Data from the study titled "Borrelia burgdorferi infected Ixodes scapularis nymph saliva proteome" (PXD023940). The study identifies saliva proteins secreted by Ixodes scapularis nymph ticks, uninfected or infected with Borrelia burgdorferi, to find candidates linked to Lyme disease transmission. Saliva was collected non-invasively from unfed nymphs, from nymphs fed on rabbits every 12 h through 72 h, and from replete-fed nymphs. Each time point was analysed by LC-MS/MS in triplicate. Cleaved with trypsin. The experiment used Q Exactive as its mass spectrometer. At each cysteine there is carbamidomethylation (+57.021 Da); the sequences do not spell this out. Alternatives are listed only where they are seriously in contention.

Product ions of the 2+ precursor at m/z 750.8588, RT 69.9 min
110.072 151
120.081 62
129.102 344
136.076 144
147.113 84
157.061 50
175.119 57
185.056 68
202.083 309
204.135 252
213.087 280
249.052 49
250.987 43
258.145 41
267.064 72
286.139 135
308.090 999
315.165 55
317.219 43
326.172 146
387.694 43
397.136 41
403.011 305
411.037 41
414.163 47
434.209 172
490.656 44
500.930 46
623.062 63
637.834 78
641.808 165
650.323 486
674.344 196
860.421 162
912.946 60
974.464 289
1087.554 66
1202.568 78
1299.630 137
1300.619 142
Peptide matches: {"SNPDINWNNLEGK": 0.99}
Monoisotopic mass: 1499.7005 Da
Explained intensity: 53%
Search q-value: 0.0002
Precursor neutral mass: 1499.703 Da
Order taken from the database: S1-N2, N8-E11
Peak assignments: y1-H2O at 129.102, y1 at 147.113, b2-NH3 at 185.056, b2 at 202.083, y2 at 204.135, PD internal at 213.087, y3-H2O at 315.165, PDI internal at 326.172, b4-NH3 at 397.136, b4 at 414.163, y11-NH3^2 at 641.808, y11^2 at 650.323, y6 at 674.344, y7 at 860.421, y8 at 974.464, y9 at 1087.554, y10 at 1202.568, y11 at 1299.630